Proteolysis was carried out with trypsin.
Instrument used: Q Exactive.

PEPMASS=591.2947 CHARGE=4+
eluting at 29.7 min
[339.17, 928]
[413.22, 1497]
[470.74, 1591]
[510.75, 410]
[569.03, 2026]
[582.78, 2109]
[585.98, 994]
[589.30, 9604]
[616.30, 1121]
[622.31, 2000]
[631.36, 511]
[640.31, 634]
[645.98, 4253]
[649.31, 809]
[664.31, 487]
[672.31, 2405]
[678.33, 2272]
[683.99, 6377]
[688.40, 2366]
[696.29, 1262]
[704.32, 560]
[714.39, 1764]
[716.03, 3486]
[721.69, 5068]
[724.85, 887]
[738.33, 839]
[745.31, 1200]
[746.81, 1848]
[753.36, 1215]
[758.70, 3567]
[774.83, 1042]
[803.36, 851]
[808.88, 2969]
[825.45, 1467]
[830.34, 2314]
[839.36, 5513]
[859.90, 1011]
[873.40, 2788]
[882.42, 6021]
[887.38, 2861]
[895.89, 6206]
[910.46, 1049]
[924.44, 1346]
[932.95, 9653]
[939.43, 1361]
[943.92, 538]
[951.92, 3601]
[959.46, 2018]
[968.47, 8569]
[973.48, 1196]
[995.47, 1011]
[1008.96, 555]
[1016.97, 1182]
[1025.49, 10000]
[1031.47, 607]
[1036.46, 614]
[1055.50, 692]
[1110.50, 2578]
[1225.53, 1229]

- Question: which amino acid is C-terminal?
  Lysine, i.e. K.

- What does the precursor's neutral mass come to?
  2361.150 Da, i.e. (m/z − 1.00728) × 4.

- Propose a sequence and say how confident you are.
  AQINATFNRYQDDHGEEILK
Estimated confidence: 0.99
Also possible: none in contention

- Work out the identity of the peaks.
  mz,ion
413.22,y7^2
470.74,y8^2
622.31,y15^3
631.36,y5
645.98,y16^3
683.99,y17^3
688.40,y6
721.69,y18^3
808.88,y13^2
825.45,y7
882.42,y14^2
924.44,y15-NH3^2
932.95,y15^2
959.46,y16-H2O^2
968.47,y16^2
1016.97,y17-NH3^2
1025.49,y17^2
1055.50,y9

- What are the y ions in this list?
  y5, y6, y7, y8, y9, y13, y14, y15, y16, y17 and y18.

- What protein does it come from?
  Annexin D1 (ANN1, Q9SYT0), residues 199 to 218 (shared; other genes: 1).

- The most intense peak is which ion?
  m/z 1025.49 is identified as y17^2, representing the last 17 residues (NATFNRYQDDHGEEILK), charge 2+.